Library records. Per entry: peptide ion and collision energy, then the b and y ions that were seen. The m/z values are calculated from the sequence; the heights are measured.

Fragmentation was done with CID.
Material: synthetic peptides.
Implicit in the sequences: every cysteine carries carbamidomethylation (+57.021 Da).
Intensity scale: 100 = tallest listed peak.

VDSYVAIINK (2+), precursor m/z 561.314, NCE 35
mz 215.103 intens 27 <b2>
mz 261.156 intens 30 <y2>
mz 302.135 intens 10 <b3>
mz 329.218 intens 2 <y6^2>
mz 374.240 intens 69 <y3>
mz 410.750 intens 2 <y7^2>
mz 454.266 intens 9 <y8^2>
mz 465.198 intens 28 <b4>
mz 487.324 intens 52 <y4>
mz 511.779 intens 10 <y9^2>
mz 635.304 intens 23 <b6>
mz 657.429 intens 93 <y6>
mz 748.388 intens 43 <b7>
mz 820.493 intens 22 <y7>
mz 861.472 intens 16 <b8>
mz 907.525 intens 100 <y8>
mz 975.515 intens 7 <b9>
mz 1022.552 intens 12 <y9>

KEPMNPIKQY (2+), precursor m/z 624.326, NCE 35
mz 182.081 intens 2 <y1>
mz 258.145 intens 9 <b2>
mz 310.140 intens 20 <y2>
mz 355.198 intens 2 <b3>
mz 405.713 intens 4 <b7^2>
mz 438.235 intens 26 <y3>
mz 469.760 intens 4 <b8^2>
mz 486.238 intens 11 <b4>
mz 495.758 intens 21 <y8^2>
mz 533.789 intens 59 <b9^2>
mz 551.319 intens 4 <y4>
mz 560.279 intens 4 <y9^2>
mz 600.281 intens 22 <b5>
mz 648.372 intens 37 <y5>
mz 762.414 intens 13 <y6>
mz 810.418 intens 36 <b7>
mz 893.455 intens 2 <y7>
mz 938.513 intens 100 <b8>
mz 990.508 intens 89 <y8>
mz 1066.571 intens 1 <b9>
mz 1119.550 intens 14 <y9>

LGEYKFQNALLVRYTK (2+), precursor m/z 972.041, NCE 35
mz 300.155 intens 5 <b3>
mz 411.224 intens 9 <y3>
mz 463.219 intens 12 <b4>
mz 567.325 intens 43 <y4>
mz 582.806 intens 2 <b10^2>
mz 591.314 intens 9 <b5>
mz 666.393 intens 31 <y5>
mz 676.888 intens 9 <y11^2>
mz 738.382 intens 25 <b6>
mz 740.935 intens 28 <y12^2>
mz 766.933 intens 14 <b13^2>
mz 779.477 intens 50 <y6>
mz 822.467 intens 60 <y13^2>
mz 848.464 intens 30 <b14^2>
mz 866.441 intens 17 <b7>
mz 886.988 intens 26 <y14^2>
mz 892.561 intens 38 <y7>
mz 898.988 intens 51 <b15^2>
mz 915.499 intens 22 <y15^2>
mz 963.599 intens 48 <y8>
mz 980.484 intens 4 <b8>
mz 1051.521 intens 11 <b9>
mz 1077.641 intens 57 <y9>
mz 1164.605 intens 26 <b10>
mz 1205.700 intens 61 <y10>
mz 1277.689 intens 19 <b11>
mz 1352.769 intens 100 <y11>
mz 1376.757 intens 35 <b12>
mz 1480.863 intens 13 <y12>
mz 1532.858 intens 11 <b13>
mz 1695.922 intens 2 <b14>

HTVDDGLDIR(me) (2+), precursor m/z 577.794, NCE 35
mz 189.135 intens 4 <y1>
mz 239.114 intens 12 <b2>
mz 294.179 intens 1 <y5^2>
mz 302.219 intens 100 <y2>
mz 338.182 intens 2 <b3>
mz 417.246 intens 2 <y3>
mz 453.209 intens 7 <b4>
mz 509.264 intens 1 <y9^2>
mz 530.330 intens 1 <y4>
mz 568.236 intens 13 <b5>
mz 587.351 intens 12 <y5>
mz 702.378 intens 9 <y6>
mz 738.342 intens 1 <b7>
mz 817.405 intens 13 <y7>
mz 853.369 intens 84 <b8>
mz 916.473 intens 35 <y8>
mz 966.453 intens 2 <b9>
mz 1017.521 intens 17 <y9>

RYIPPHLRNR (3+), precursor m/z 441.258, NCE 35
mz 175.119 intens 21 <y1>
mz 223.135 intens 4 <y3^2>
mz 265.658 intens 23 <b4^2>
mz 279.677 intens 8 <y4^2>
mz 289.162 intens 8 <y2>
mz 314.184 intens 8 <b5^2>
mz 320.172 intens 8 <b2>
mz 348.207 intens 6 <y5^2>
mz 382.714 intens 19 <b6^2>
mz 396.733 intens 15 <y6^2>
mz 433.256 intens 38 <b3>
mz 445.263 intens 15 <y3>
mz 501.801 intens 23 <y8^2>
mz 517.306 intens 12 <b8^2>
mz 530.309 intens 27 <b4>
mz 558.347 intens 10 <y4>
mz 574.328 intens 21 <b9^2>
mz 583.333 intens 100 <y9^2>
mz 627.361 intens 6 <b5>
mz 695.406 intens 2 <y5>
mz 764.420 intens 2 <b6>

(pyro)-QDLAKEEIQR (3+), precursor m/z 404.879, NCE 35
mz 175.119 intens 17 <y1>
mz 208.634 intens 11 <y3^2>
mz 227.066 intens 19 <b2>
mz 303.178 intens 38 <y2>
mz 337.677 intens 1 <y5^2>
mz 399.187 intens 100 <b7^2>
mz 416.262 intens 20 <y3>
mz 437.243 intens 13 <y7^2>
mz 493.785 intens 9 <y8^2>
mz 519.759 intens 3 <b9^2>
mz 551.299 intens 2 <y9^2>
mz 668.325 intens 1 <b6>
mz 797.368 intens 5 <b7>

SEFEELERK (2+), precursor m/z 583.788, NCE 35
mz 217.082 intens 13 <b2>
mz 303.214 intens 25 <y2>
mz 337.695 intens 1 <y5^2>
mz 364.150 intens 7 <b3>
mz 402.217 intens 6 <y6^2>
mz 432.257 intens 11 <y3>
mz 475.751 intens 100 <y7^2>
mz 493.193 intens 35 <b4>
mz 510.735 intens 2 <b8^2>
mz 540.272 intens 5 <y8^2>
mz 545.341 intens 22 <y4>
mz 622.235 intens 4 <b5>
mz 674.383 intens 30 <y5>
mz 735.320 intens 4 <b6>
mz 803.426 intens 25 <y6>
mz 864.362 intens 6 <b7>
mz 950.494 intens 23 <y7>
mz 1020.463 intens 11 <b8>

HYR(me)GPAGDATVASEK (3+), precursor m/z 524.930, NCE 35
mz 236.127 intens 1 <b3^2>
mz 264.638 intens 2 <b4^2>
mz 276.155 intens 3 <y2>
mz 301.130 intens 6 <b2>
mz 313.164 intens 3 <b5^2>
mz 348.682 intens 13 <b6^2>
mz 363.187 intens 11 <y3>
mz 377.193 intens 5 <b7^2>
mz 434.225 intens 65 <y4>
mz 439.217 intens 1 <y9^2>
mz 470.225 intens 38 <b9^2>
mz 471.246 intens 3 <b3>
mz 520.749 intens 1 <b10^2>
mz 533.293 intens 11 <y5>
mz 551.772 intens 2 <y12^2>
mz 570.283 intens 19 <b11^2>
mz 605.802 intens 26 <b12^2>
mz 634.341 intens 17 <y6>
mz 636.831 intens 13 <y13^2>
mz 649.318 intens 16 <b13^2>
mz 696.358 intens 5 <b6>
mz 705.378 intens 45 <y7>
mz 713.839 intens 16 <b14^2>
mz 718.362 intens 100 <y14^2>
mz 753.379 intens 2 <b7>
mz 820.405 intens 5 <y8>
mz 868.406 intens 4 <b8>
mz 877.426 intens 9 <y9>
mz 939.443 intens 3 <b9>
mz 948.463 intens 2 <y10>
mz 1040.491 intens 2 <b10>
mz 1045.516 intens 1 <y11>
mz 1139.559 intens 1 <b11>

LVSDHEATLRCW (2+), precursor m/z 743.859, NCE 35
mz 300.192 intens 1 <b3>
mz 365.128 intens 12 <y2>
mz 415.219 intens 4 <b4>
mz 521.229 intens 37 <y3>
mz 536.753 intens 60 <y8^2>
mz 552.278 intens 18 <b5>
mz 561.799 intens 12 <b10^2>
mz 594.267 intens 14 <y9^2>
mz 634.313 intens 25 <y4>
mz 637.783 intens 100 <y10^2>
mz 641.814 intens 29 <b11^2>
mz 681.320 intens 34 <b6>
mz 687.317 intens 23 <y11^2>
mz 735.361 intens 38 <y5>
mz 752.357 intens 10 <b7>
mz 806.398 intens 93 <y6>
mz 853.405 intens 10 <b8>
mz 935.440 intens 78 <y7>
mz 966.489 intens 12 <b9>
mz 1072.499 intens 31 <y8>
mz 1122.590 intens 17 <b10>
mz 1187.526 intens 7 <y9>
mz 1274.558 intens 27 <y10>

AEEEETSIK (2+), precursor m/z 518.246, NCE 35
mz 201.087 intens 40 <b2>
mz 260.197 intens 5 <y2>
mz 330.130 intens 8 <b3>
mz 347.229 intens 13 <y3>
mz 418.206 intens 6 <y7^2>
mz 448.277 intens 14 <y4>
mz 459.172 intens 8 <b4>
mz 482.727 intens 13 <y8^2>
mz 577.319 intens 15 <y5>
mz 588.215 intens 4 <b5>
mz 689.262 intens 4 <b6>
mz 706.362 intens 29 <y6>
mz 835.404 intens 100 <y7>
mz 889.379 intens 4 <b8>

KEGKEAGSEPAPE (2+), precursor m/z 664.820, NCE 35
mz 245.113 intens 86 <y2>
mz 316.150 intens 3 <y3>
mz 322.174 intens 1 <b6^2>
mz 413.203 intens 16 <y4>
mz 443.261 intens 5 <b4>
mz 507.741 intens 6 <y10^2>
mz 536.251 intens 2 <y11^2>
mz 542.246 intens 9 <y5>
mz 572.304 intens 6 <b5>
mz 591.293 intens 12 <b12^2>
mz 600.773 intens 4 <y12^2>
mz 629.278 intens 14 <y6>
mz 643.341 intens 17 <b6>
mz 686.299 intens 3 <y7>
mz 700.362 intens 2 <b7>
mz 757.336 intens 5 <y8>
mz 787.394 intens 9 <b8>
mz 886.379 intens 3 <y9>
mz 916.437 intens 36 <b9>
mz 1013.490 intens 3 <b10>
mz 1014.474 intens 2 <y10>
mz 1071.495 intens 6 <y11>
mz 1084.527 intens 100 <b11>
mz 1200.538 intens 7 <y12>

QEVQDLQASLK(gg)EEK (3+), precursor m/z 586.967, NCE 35
mz 258.108 intens 13 <b2>
mz 276.155 intens 20 <y2>
mz 324.172 intens 6 <y4^2>
mz 357.177 intens 21 <b3>
mz 380.714 intens 10 <y5^2>
mz 405.198 intens 20 <y3>
mz 424.230 intens 35 <y6^2>
mz 459.748 intens 52 <y7^2>
mz 485.235 intens 7 <b4>
mz 523.777 intens 28 <y8^2>
mz 580.320 intens 68 <y9^2>
mz 600.262 intens 14 <b5>
mz 637.833 intens 100 <y10^2>
mz 647.336 intens 54 <y4>
mz 677.852 intens 6 <b11^2>
mz 701.862 intens 76 <y11^2>
mz 713.346 intens 9 <b6>
mz 742.373 intens 10 <b12^2>
mz 751.396 intens 60 <y12^2>
mz 760.420 intens 25 <y5>
mz 806.894 intens 9 <b13^2>
mz 815.918 intens 4 <y13^2>
mz 841.405 intens 10 <b7>
mz 847.452 intens 42 <y6>
mz 912.442 intens 4 <b8>
mz 918.489 intens 49 <y7>
mz 999.474 intens 2 <b9>
mz 1046.548 intens 7 <y8>

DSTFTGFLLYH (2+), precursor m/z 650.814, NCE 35
mz 203.066 intens 5 <b2>
mz 304.114 intens 13 <b3>
mz 319.140 intens 20 <y2>
mz 346.692 intens 3 <y5^2>
mz 375.203 intens 5 <y6^2>
mz 425.727 intens 23 <y7^2>
mz 432.224 intens 46 <y3>
mz 451.182 intens 16 <b4>
mz 499.261 intens 15 <y8^2>
mz 545.308 intens 49 <y4>
mz 549.785 intens 38 <y9^2>
mz 552.230 intens 41 <b5>
mz 593.301 intens 37 <y10^2>
mz 609.251 intens 36 <b6>
mz 692.377 intens 32 <y5>
mz 749.398 intens 84 <y6>
mz 756.320 intens 30 <b7>
mz 850.446 intens 90 <y7>
mz 869.404 intens 36 <b8>
mz 982.488 intens 22 <b9>
mz 997.514 intens 51 <y8>
mz 1098.562 intens 13 <y9>
mz 1145.551 intens 100 <b10>

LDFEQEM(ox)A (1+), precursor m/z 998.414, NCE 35
mz 366.133 intens 4 <y3>
mz 376.187 intens 2 <b3>
mz 494.192 intens 12 <y4>
mz 505.229 intens 7 <b4>
mz 623.234 intens 5 <y5>
mz 633.288 intens 29 <b5>
mz 762.330 intens 71 <b6>
mz 770.303 intens 32 <y6>
mz 885.329 intens 2 <y7>
mz 909.366 intens 100 <b7>